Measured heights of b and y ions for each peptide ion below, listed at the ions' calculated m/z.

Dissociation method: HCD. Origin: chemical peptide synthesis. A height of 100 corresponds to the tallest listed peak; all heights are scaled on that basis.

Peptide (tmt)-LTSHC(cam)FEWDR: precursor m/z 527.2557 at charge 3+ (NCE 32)
175.119	53	y1
290.146	8	y2
334.700	34	b4++
343.254	8	b1
414.715	43	b5++
444.302	22	b2
456.687	8	y6++
476.225	38	y3
488.250	9	b6++
525.217	12	y7++
531.334	100	b3
552.771	21	b7++
568.733	3	y8++
605.268	52	y4
619.256	3	y9++
645.811	1	b8++
668.393	43	b4
703.324	9	b9++
752.336	89	y5
828.424	3	b5
912.367	85	y6
1049.426	3	y7
1104.535	1	b7
1136.458	1	y8
1237.505	1	y9

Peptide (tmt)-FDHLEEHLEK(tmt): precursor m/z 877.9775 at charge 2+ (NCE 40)
376.276	57	y1
377.239	13	b1
492.266	100	b2
505.318	29	y2
618.402	24	y3
629.324	45	b3
742.409	19	b4
755.461	25	y4
871.451	28	b5
884.504	14	y5
1000.494	28	b6
1013.547	13	y6
1126.631	11	y7
1137.553	15	b7
1250.637	8	b8
1263.689	15	y8
1378.716	9	y9
1379.679	9	b9

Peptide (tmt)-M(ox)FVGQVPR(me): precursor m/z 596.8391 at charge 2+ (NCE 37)
189.135	91	y1
257.161	3	y4++
286.187	92	y2
377.206	47	b1
385.256	21	y3
513.314	12	y4
524.274	27	b2
570.336	99	y5
623.342	30	b3
669.404	55	y6
680.364	18	b4
808.422	70	b5
816.473	100	y7
907.491	34	b6

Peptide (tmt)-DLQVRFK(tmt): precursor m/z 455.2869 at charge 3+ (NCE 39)
262.176	3	y2++
340.226	4	y3++
345.197	61	b1
376.276	62	y1
389.760	9	y4++
421.258	28	b5++
453.790	7	y5++
458.281	63	b2
494.793	3	b6++
510.332	100	y6++
523.344	90	y2
586.340	77	b3
685.408	15	b4
778.514	2	y4

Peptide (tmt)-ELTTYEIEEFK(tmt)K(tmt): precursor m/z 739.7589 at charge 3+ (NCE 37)
359.213	100	b1
367.270	8	y2++
376.276	59	y1
440.805	42	y3++
472.297	57	b2
505.326	51	y4++
569.847	27	y5++
573.345	35	b3
626.389	48	y6++
674.392	45	b4
690.911	21	y7++
733.534	24	y2
772.442	30	y8++
822.966	32	y9++
837.456	31	b5
873.490	39	y10++
880.602	25	y3
921.500	18	b11++
930.032	46	y11++
966.498	99	b6
1009.645	29	y4
1079.582	23	b7
1138.687	35	y5
1208.625	23	b8
1251.771	20	y6
1337.667	19	b9
1380.814	13	y7
1484.736	10	b10
1543.877	10	y8
1644.925	7	y9

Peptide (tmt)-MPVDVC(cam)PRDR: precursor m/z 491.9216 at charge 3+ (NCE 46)
175.119	58	y1
272.154	5	y4++
290.146	11	y2
352.169	15	y5++
361.211	100	b1
401.703	28	y6++
458.263	10	b2
459.217	4	y7++
508.751	4	y8++
543.300	5	y4
557.332	12	b3
672.359	78	b4
703.330	3	y5
771.427	3	b5
802.399	3	y6
917.426	3	y7
1113.547	2	y9